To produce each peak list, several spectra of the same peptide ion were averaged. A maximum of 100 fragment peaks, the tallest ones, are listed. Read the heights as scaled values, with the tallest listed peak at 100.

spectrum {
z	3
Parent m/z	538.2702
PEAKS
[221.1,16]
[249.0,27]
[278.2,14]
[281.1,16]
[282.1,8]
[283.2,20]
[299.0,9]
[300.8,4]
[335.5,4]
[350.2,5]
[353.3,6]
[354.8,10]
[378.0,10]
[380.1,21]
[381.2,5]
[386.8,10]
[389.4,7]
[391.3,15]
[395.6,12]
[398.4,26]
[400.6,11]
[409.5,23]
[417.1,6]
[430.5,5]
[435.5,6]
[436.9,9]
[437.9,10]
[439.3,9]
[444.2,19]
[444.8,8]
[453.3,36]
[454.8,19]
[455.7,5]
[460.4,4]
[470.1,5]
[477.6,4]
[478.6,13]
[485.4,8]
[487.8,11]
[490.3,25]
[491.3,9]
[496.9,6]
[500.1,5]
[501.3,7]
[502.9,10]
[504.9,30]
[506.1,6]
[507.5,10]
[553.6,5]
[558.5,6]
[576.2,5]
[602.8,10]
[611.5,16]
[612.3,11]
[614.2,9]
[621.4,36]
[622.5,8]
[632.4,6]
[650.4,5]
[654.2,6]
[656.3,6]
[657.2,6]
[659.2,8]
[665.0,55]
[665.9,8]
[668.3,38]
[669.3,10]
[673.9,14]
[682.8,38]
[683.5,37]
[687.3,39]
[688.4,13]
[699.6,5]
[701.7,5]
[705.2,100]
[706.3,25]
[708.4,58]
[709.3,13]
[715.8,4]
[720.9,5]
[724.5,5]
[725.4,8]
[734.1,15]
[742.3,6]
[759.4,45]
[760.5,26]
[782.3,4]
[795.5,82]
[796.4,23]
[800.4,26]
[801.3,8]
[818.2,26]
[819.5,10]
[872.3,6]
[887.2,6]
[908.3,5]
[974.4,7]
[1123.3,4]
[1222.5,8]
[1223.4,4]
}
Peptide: TFTPEEISSMVLMK
P(correct): 99%
Molecular formula: C71H117N15O23S2
Share of listed intensity explained: 55%
Bonds covered: 11 of 13
Protein match: Probable heat shock protein ssa2 (ssa2, O59855)
Species: Schizosaccharomyces pombe
Order not shown by the fragments: T1-F2, P4-E5
Fragment annotation: 705.2 -> b6, 795.5 -> y7, 708.4 -> y6, 687.3 -> b6-H2O, 668.3 -> b12²⁺, 682.8 -> y12²⁺, 453.3 -> b8²⁺, 621.4 -> y5, 249.0 -> b2, 398.4 -> y7²⁺, 818.2 -> b7, 800.4 -> b7-H2O, 706.3 -> b6+i, 490.3 -> y4, 796.4 -> y7+i, 444.2 -> b8-H2O²⁺, 454.8 -> y8²⁺, 221.1 -> a2, 391.3 -> y3, 734.1 -> b13²⁺, 278.2 -> y2, 688.4 -> b6-H2O+i, 709.3 -> y6+i, 487.8 -> b9-H2O²⁺, 354.8 -> y6²⁺, 602.8 -> b11-H2O²⁺, 491.3 -> y4+i, 1222.5 -> b11, 801.3 -> b7-H2O+i, 622.5 -> y5+i, 974.4 -> b9-H2O, 496.9 -> b9²⁺, 632.4 -> y11²⁺, 576.2 -> b5, 350.2 -> b3, 1223.4 -> b11+i

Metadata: The biological material was derived from Schizosaccharomyces pombe. Which fragmentation method? CID. Low-resolution MS/MS; allow 0.5 m/z on fragment masses.